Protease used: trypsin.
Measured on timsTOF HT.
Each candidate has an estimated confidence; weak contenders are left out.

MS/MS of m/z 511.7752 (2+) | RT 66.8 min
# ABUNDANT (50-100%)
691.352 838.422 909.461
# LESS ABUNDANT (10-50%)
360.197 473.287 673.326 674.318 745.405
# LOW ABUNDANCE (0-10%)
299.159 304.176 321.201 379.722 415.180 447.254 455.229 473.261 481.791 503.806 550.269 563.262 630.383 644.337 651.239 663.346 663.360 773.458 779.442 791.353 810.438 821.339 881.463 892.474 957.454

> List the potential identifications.
LAFW[Dioxidation]IANR
Est. probability: 90%
Alternative assignments: none

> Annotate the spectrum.
838.422 y6 | 691.352 y5 | 909.461 y7 | 360.197 y3 | 473.287 y4 | 674.318 y5-NH3 | 455.229 y7 2+ | 550.269 b4 | 663.346 b5

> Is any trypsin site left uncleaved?
No missed cleavages.